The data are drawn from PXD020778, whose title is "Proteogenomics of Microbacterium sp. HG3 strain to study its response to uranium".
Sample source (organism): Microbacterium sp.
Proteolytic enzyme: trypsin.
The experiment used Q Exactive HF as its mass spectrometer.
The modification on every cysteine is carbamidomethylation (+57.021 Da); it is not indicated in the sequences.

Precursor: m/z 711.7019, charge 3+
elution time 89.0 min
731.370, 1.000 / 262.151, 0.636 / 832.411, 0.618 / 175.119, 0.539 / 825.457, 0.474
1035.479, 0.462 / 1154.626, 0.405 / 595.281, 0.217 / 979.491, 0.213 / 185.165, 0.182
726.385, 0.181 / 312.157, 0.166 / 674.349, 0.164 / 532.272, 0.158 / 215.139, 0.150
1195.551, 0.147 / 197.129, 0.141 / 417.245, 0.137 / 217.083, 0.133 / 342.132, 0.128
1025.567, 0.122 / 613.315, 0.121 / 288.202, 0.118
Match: ADNRGVLVLSEFTGAADELR (secure, 99%)
Calculated monoisotopic mass: 2132.0862 Da
Mass error: -1.1 ppm
Intensity explained: 69%
Bonds covered: 13 of 19
Residues the ladder does not order: A1-V6
Identified fragments:
731.370, 1.000 <y7> / 262.151, 0.636 <unknown> / 832.411, 0.618 <y8> / 175.119, 0.539 <y1> / 825.457, 0.474 <b8>
1035.479, 0.462 <unknown> / 1154.626, 0.405 <b11> / 595.281, 0.217 <unknown> / 979.491, 0.213 <y9> / 185.165, 0.182 <unknown>
726.385, 0.181 <b7> / 312.157, 0.166 <unknown> / 674.349, 0.164 <y6> / 532.272, 0.158 <y4> / 215.139, 0.150 <unknown>
1195.551, 0.147 <y11> / 197.129, 0.141 <unknown> / 417.245, 0.137 <y3> / 217.083, 0.133 <SE internal> / 342.132, 0.128 <unknown>
1025.567, 0.122 <b10> / 613.315, 0.121 <b6> / 288.202, 0.118 <y2>